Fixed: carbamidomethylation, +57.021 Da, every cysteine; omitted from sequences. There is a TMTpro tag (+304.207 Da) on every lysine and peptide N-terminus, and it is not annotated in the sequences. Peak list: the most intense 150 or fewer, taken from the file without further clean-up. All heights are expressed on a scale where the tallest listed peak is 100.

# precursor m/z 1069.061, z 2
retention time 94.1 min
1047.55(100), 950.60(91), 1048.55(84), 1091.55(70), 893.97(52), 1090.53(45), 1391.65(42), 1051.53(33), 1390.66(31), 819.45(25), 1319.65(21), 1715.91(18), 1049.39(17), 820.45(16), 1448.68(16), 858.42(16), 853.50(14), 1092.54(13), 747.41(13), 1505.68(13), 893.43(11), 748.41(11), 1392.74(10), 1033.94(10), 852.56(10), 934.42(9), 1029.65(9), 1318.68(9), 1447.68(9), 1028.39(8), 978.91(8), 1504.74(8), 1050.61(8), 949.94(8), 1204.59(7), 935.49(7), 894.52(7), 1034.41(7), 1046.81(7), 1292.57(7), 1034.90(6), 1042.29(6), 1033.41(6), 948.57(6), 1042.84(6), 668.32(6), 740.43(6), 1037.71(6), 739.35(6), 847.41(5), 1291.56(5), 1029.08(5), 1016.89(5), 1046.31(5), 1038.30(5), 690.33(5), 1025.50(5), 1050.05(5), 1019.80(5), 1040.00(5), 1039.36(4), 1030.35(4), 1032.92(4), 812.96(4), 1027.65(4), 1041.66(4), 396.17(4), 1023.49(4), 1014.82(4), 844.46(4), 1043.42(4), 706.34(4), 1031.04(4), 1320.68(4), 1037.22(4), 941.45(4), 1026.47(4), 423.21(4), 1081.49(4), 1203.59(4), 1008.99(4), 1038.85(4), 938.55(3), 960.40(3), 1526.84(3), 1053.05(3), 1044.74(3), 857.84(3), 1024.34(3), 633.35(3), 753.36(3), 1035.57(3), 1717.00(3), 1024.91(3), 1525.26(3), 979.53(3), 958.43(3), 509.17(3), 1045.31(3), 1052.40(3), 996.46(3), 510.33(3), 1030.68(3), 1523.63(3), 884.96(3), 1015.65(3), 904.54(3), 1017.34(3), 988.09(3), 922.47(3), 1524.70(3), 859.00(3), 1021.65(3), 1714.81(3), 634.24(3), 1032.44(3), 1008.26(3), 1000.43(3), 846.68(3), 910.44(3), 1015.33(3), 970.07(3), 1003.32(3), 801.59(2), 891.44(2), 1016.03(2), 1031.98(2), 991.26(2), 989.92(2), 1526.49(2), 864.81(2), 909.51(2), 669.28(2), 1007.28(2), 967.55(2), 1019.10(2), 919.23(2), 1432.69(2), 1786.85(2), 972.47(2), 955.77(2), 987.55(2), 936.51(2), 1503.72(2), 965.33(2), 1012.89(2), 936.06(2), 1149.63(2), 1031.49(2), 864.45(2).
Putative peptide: DSQAIDLPM(ox)VGGPIAIGY
Confidence in the match: 98%
Mods: oxidation on M9; Monoisotopic mass: 2136.1097 Da; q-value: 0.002; Protein match: Phosphate-binding protein (KY5_3809, A0A291QBG6); Taxon: Streptomyces formicae; Precursor neutral mass: 2136.107 Da
Peak labels:
ion	m/z
b7	1047.55
b7 M+1	1048.55
y11	1090.53
b10	1390.66
b5	819.45
b5 M+1	820.45
y8	747.41
b6	934.42
b7-H2O	1029.65
y13	1318.68
b11	1447.68
b12	1504.74
b6 M+1	935.49
b9	1291.56
y7	690.33
b4	706.34
y4	423.21
y12	1203.59
y6	633.35
b14	1714.81

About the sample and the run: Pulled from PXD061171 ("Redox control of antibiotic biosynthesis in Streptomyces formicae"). Sample origin: Streptomyces formicae. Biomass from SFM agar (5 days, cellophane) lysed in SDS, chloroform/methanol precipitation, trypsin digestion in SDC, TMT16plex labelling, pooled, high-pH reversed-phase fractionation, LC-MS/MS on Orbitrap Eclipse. Experimental condition: material: whole-cell biomass; medium: SFM agar; time: 5 days growth. Proteolysis was carried out with trypsin. Fragmentation was carried out by CID, with Orbitrap Eclipse as the instrument. Fragment masses are of low resolution, good to about 0.5 m/z.